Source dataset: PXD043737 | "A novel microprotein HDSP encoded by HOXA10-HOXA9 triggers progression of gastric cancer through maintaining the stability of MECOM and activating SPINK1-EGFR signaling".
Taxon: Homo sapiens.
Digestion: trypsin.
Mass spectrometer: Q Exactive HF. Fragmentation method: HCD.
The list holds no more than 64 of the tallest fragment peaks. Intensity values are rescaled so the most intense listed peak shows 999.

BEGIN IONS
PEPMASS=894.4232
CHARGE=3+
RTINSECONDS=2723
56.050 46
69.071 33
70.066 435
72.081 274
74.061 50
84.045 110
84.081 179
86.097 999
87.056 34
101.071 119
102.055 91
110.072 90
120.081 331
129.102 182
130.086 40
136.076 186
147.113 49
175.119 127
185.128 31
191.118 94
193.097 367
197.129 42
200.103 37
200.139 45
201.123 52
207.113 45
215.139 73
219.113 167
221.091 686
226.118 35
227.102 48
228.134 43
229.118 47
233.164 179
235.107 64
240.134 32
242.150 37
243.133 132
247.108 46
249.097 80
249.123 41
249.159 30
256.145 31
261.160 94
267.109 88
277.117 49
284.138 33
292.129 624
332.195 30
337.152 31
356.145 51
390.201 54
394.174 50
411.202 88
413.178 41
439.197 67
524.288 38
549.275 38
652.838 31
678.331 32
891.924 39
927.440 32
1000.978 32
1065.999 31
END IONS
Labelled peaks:
ion	m/z
y1	175.119
y5	678.331
y11^2	652.838
y15^2	891.924
y16^2	927.440
y17^2	1000.978
b2	221.091
b3	292.129
b4	439.197
a2	193.097
a4	411.202
int. AL	185.128
int. AF-28	191.118
int. AK	200.139
int. YA-28	207.113
int. IE-28	215.139
int. AF	219.113
int. LN	228.134
int. FI-28	233.164
int. YA	235.107
int. IE	243.133
int. EF-28	249.123
int. FI	261.160
int. EF	277.117
int. AFI	332.195
int. FIE	390.201
Imm-E-18	84.045
Imm-K-17	84.081
Imm-L/I	86.097
Imm-N	87.056
Imm-E	102.055
Imm-F	120.081
Imm-Y	136.076
Peptide matches:
* GYAFIEFASFEDAKEALNSC[+71.0371]NKR, probability 90%
Error: -4.2 ppm | Matched intensity: 70% | Backbone bonds with an ion: 9 of 22 | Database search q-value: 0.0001 | Species: Homo sapiens | Order not fixed by the main ion series: G1-Y2, I5-E6, S9-D12, A13-N18, S19-K22